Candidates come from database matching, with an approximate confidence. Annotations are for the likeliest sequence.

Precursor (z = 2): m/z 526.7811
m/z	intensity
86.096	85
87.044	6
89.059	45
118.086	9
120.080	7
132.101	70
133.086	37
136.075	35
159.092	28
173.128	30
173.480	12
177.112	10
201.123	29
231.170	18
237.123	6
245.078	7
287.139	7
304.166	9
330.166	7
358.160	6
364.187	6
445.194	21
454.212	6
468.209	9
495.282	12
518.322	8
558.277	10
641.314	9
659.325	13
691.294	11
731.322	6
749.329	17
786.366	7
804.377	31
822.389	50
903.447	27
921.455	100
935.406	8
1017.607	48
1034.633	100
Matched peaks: y1+ +L = 132.101, y2+ +V = 231.170, y4+ +TY = 495.282, b2+ +SL = 201.123, b3+ +E = 330.166, b4+ +D = 445.194, b5+ +I = 558.277, b6+ +T = 659.325, b7+ +Y = 822.389, b8+ +V = 921.455, b6-H2O+ = 641.314, b7-H2O+ = 804.377, b8-H2O+ = 903.447, a2+ = 173.128, int(ED) = 245.078, int(LED) = 358.160, int(TYV) = 364.187, imm L/I = 86.096, imm Y = 136.075
Top candidate: SLEDITYVL
Confidence in the match: secure, 99%
Chemical formula: C48H77N9O17
Theoretical neutral mass: 1051.5437 Da
Mass error: +3.7 ppm
Explained intensity: 59%
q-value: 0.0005
From protein: Ubiquitin carboxyl-terminal hydrolase 39 (USP39, Q53GS9)
Measured neutral mass: 1051.548 Da

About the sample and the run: The specimen is from Homo sapiens. Conditions of this sample: run type: fraction series; strain: SK-N-MC expressing HLA-A*02:01; material: cells; health: Ewing sarcoma; treatment: untreated; extract: HLA class I peptides (bb7.2 immunoprecipitation); fraction: 2. Digestion: none; peptides measured without protease treatment. MS/MS acquired on Orbitrap Fusion.